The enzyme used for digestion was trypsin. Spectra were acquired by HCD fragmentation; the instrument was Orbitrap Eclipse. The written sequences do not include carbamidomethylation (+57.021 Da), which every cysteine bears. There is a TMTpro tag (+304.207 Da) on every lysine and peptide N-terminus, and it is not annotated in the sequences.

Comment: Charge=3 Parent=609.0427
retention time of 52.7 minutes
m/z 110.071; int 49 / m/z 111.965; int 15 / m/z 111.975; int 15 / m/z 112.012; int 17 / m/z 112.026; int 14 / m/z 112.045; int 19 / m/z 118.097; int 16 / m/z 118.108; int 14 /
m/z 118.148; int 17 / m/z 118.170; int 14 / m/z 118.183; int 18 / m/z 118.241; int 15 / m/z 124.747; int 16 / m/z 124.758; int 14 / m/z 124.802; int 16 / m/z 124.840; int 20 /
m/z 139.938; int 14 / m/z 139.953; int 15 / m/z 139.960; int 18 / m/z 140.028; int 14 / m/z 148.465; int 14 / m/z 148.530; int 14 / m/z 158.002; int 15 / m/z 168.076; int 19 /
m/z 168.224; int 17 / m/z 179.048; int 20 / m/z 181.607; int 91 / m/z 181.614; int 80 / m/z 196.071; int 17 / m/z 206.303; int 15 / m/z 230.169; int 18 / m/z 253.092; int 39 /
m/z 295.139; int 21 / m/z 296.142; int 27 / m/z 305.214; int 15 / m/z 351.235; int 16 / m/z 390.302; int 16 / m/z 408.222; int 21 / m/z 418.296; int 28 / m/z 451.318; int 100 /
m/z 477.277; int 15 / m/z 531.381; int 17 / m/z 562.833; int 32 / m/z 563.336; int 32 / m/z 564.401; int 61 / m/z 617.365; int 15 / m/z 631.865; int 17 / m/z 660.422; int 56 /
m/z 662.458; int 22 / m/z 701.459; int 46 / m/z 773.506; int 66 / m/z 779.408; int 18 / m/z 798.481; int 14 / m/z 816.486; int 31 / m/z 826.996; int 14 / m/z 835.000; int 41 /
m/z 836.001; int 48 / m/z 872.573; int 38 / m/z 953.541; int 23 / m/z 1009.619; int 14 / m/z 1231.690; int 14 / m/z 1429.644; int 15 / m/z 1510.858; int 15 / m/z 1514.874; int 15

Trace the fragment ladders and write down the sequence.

The 3+ precursor at m/z 609.0427 corresponds to a neutral mass of 1824.106 Da.

y ladder, starting at 19.018 for water plus a proton, read from the C-terminus:
y1 451.318: +432.300 = K(+304.21)
y2 564.401: +113.083 = L/I
y3 701.459: +137.058 = H
y4 816.486: +115.027 = D
y5 953.541: +137.055 = H
Gap from the last y ion to MH+: 871.57 = a gap of unknown composition

b ladder from the N-terminus, baseline proton = 1.007:
b1 418.296: +417.289 = L/I with the terminal +304.21
b2 531.381: +113.085 = L/I
b3 660.422: +129.041 = E
b4 773.506: +113.084 = L/I
b5 872.573: +99.067 = V

Peptide match ILELVHDHLK; calc. mass 1824.112 Da. The mass differences alone cannot distinguish L from I.

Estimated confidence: confident
Labelled peaks: 451.318 is y1; 564.401 is y2; 701.459 is y3; 351.235 is y3²⁺; 816.486 is y4; 953.541 is y5; 477.277 is y5²⁺; 418.296 is b1; 531.381 is b2; 660.422 is b3; 773.506 is b4; 872.573 is b5; 562.833 is b7²⁺; 798.481 is y4-H2O; 390.302 is a1; 110.071 is imm. H; 305.214 is whole tag; 563.336 is b7²⁺ isotope